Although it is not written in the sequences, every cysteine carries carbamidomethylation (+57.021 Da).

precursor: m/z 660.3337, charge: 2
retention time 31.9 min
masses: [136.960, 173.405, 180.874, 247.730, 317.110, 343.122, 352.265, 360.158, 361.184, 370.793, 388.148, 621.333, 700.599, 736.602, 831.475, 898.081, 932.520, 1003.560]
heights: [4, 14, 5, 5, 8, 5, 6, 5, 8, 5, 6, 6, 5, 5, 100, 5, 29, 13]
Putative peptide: SDNATPLFLGER
How sure: 90%
Formula: C57H90N16O20
Calculated mass: 1318.6517 Da
Explained intensity: 73%
Bond coverage: 5 of 11
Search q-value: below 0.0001
Taxon: Ferrimicrobium acidiphilum
Order not shown by the fragments: S1-N3, P6-L7, F8-L9, G10-R12
Explained peaks:
361.184	y3
621.333	y5
831.475	y7
932.520	y8
1003.560	y9
317.110	b3
388.148	b4

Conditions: The sample was sourced from Ferrimicrobium acidiphilum DSM 19497. The study asks which respiratory proteins let the acidophilic actinobacterium Ferrimicrobium acidiphilum oxidise extracellular ferrous iron, combining in situ absorbance kinetics on intact cells with genomic and proteomic analysis. For the proteome, a single cell pellet was digested and fractionated offline into 12 fractions, each analysed by LC-MS/MS. Sample conditions: strain: DSM 19497; material: cells. Digestion enzyme: trypsin. Spectra from Orbitrap Fusion, fragmentation method HCD.